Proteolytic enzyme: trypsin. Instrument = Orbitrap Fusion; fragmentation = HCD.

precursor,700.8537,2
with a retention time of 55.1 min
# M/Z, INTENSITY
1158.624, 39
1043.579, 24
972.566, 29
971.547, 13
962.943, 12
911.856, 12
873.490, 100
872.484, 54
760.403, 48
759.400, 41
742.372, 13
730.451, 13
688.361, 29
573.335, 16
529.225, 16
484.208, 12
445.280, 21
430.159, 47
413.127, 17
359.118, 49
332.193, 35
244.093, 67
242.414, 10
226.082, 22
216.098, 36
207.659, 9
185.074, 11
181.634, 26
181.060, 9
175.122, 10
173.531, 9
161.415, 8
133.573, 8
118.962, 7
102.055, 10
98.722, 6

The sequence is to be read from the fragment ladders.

The precursor ion at m/z 700.8537 carries charge 2+, so its neutral mass is 1399.693 Da.

Stepping through the y ions from the C-terminus, beginning from water plus a proton (19.018):
y? 332.193: +313.175 = a stretch of undetermined residues
y? 445.280: +113.087 = L/I
y? 573.335: +128.055 = Q
y? 688.361: +115.026 = D
y? 759.400: +71.039 = A
y? 872.484: +113.084 = L/I
y? 971.547: +99.063 = V
From the last y ion to the whole peptide (MH+): 429.15 = a stretch of undetermined residues

Reading from the N-terminal end, the b series starts at a proton (1.007):
b2 244.093: +243.086 = a gap that could be D + Q, or E + N, or G + W
b3 359.118: +115.025 = D
b4 430.159: +71.041 = A
b5 529.225: +99.066 = V

These steps get as far as {243.086}DAVLADQL{313.175}, leaving the gaps open. L is written for L/I.

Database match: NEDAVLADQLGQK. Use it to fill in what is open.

NE accounts for the 243.086 gap (calc. 243.086).
GQK accounts for the 313.175 gap (calc. 313.175).
Total: 1399.694 Da calculated, 1399.693 Da from the precursor.

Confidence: 99%
Assigned peaks: 102.055 is imm E, 216.098 is a2, 226.082 is b2-H2O, 244.093 is b2, 332.193 is y3, 359.118 is b3, 413.127 is b4-NH3, 430.159 is b4, 445.280 is y4, 529.225 is b5, 573.335 is y5, 688.361 is y6, 742.372 is y7-NH3, 759.400 is y7, 872.484 is y8, 971.547 is y9